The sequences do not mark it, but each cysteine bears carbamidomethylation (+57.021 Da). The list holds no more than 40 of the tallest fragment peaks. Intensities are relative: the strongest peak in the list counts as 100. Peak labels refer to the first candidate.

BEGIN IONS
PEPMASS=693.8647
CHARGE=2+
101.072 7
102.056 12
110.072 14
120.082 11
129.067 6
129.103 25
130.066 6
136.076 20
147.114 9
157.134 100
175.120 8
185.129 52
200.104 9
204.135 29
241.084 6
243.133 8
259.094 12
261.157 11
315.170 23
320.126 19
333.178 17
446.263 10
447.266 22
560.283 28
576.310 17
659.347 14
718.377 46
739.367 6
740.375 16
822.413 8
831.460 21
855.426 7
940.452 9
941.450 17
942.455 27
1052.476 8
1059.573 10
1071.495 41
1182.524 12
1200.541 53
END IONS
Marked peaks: 101.07 = a2+, 129.07 = b2+, 129.10 = y1-H2O+, 147.11 = y1+, 200.10 = b3+, 718.38 = y8+, 831.46 = y9+, 1059.57 = y11+
Possible peptides:
  GAAQN(deam)IIPSSTGAAK | fairly confident, 90%
Calculated monoisotopic mass: 1385.7151 Da; Precursor mass error: -0.2 ppm; Order taken from the database: G1-A2, N5-I6, P8-A14

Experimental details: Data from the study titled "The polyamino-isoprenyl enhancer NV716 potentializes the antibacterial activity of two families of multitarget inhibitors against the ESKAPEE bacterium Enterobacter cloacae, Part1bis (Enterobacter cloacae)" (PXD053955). Sample from Enterobacter cloacae. The study tests whether the membrane-permeabilizing enhancer NV716 lets oxadiazolone (OX) and cyclipostin/cyclophostin (CyC) inhibitors act on Enterobacter cloacae. It identifies their protein targets by click-chemistry activity-based protein profiling. Cultures were treated with alkyne probes iBPyneOX or CyC32yne plus NV716, or DMSO plus NV716 as the control. Biotin-clicked proteins were enriched on streptavidin and compared by label-free quantification. Sample conditions: strain: ATCC 23355; material: cell lysate; extract: streptavidin enrichment of click-labelled proteins. Digested with trypsin. The data come from Q Exactive Plus. Note that fragments of known charge are reported as if singly charged.